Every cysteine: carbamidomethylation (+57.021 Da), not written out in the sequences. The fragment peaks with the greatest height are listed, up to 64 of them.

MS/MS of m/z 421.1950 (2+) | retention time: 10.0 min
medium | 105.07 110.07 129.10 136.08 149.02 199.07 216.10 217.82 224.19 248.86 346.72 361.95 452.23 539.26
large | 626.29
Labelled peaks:
452.23 y4
539.26 y5
626.29 y6
216.10 b2
199.07 b2-NH3
136.08 imm Y
Leading candidate: SQSSGYGR
Chance of being right: 0.75
Runners-up: none in contention

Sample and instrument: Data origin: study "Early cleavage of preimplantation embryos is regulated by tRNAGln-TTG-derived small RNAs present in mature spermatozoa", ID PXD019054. Sample organism: Sus scrofa domesticus. The sample: material: mature oocyte lysate; extract: RNA pull-down eluate. Digestion: trypsin. Note that the instrument was Q Exactive HF.